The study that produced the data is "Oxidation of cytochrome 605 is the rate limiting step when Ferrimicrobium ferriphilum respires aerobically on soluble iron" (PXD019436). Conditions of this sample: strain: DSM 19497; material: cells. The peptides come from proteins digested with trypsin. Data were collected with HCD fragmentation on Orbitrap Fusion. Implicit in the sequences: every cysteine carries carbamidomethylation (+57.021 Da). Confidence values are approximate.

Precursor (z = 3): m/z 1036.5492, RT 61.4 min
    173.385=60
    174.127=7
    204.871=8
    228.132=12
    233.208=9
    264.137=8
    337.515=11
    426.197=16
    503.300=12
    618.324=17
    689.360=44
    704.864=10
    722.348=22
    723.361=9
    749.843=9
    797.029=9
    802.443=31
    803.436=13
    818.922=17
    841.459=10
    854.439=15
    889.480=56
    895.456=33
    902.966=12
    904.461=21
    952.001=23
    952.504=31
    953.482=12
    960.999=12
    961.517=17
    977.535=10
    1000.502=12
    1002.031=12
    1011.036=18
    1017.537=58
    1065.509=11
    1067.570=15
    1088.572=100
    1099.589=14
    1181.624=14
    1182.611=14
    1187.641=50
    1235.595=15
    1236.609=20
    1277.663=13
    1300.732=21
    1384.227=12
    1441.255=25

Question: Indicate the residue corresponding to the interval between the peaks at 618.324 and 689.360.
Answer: Peak-to-peak difference 71.036; matches alanine (A), residue mass 71.037.

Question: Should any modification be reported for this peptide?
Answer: The answer is no.

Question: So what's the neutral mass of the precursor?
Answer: Neutral mass: 3106.626 Da; formula: (m/z − 1.00728) × 3.

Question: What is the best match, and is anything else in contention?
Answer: VQLNVEEVRNPELDATLVAQSIADQISR
Reliability: 99%

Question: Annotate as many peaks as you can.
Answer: b2 228.132 | y4 503.300 | y5 618.324 | y6 689.360 | y7 802.443 | y8 889.480 | b16-H2O^2+ 895.456 | b16^2+ 904.461 | b17-H2O^2+ 952.001 | b17-NH3^2+ 952.504 | b17^2+ 960.999 | y9-NH3 1000.502 | b18-NH3^2+ 1002.031 | y9 1017.537 | b9 1067.570 | y10 1088.572 | b10 1181.624 | y11 1187.641 | y23^2+ 1277.663 | y12 1300.732 | y25^2+ 1384.227

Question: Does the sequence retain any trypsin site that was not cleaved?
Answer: It contains 1, located after R9.

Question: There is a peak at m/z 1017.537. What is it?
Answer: You are looking at y9 at m/z 1017.537, which corresponds to the last 9 residues (QSIADQISR), charge 1+.

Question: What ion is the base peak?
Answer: m/z 1088.572 is due to y10, that is, the last 10 residues (AQSIADQISR), charge 1+.